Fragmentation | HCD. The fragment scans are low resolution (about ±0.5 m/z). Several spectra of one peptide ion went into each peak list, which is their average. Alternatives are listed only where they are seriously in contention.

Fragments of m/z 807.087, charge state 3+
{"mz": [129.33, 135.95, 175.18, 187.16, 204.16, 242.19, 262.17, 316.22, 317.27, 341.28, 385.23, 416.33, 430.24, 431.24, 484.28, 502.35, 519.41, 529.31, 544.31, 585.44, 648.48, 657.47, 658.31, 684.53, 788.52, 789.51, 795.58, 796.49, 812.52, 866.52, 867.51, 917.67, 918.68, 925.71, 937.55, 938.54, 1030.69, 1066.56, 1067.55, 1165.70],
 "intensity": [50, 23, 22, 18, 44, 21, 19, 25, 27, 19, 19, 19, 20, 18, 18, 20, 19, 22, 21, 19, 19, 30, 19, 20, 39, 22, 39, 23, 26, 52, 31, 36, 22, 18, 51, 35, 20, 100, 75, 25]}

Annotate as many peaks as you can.
204.16 [y2 +GK], 317.27 [y3 +I], 416.33 [y4 +V], 544.31 [y5 +Q], 657.47 [y6 +I], 788.52 [y7 +M], 917.67 [y8 +E], 1030.69 [y9 +L], 242.19 [b2 +LK], 341.28 [b3 +V], 585.44 [b5 +ED], 684.53 [b6 +V], 812.52 [b7 +Q], 925.71 [b8 +L], 187.16 [y2-NH3], 789.51 [y7 M+1], 918.68 [y8 M+1]

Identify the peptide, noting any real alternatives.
{"LKVEDVQLSM(+15.99)DDLEMIQVIGK": "99%"}

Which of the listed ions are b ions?
b2, b3, b5, b6, b7 and b8.

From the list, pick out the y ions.
y2, y3, y4, y5, y6, y7, y8 and y9.

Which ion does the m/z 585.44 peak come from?
You are looking at b5 at m/z 585.44, which corresponds to the first 5 residues (LKVED), charge 1+.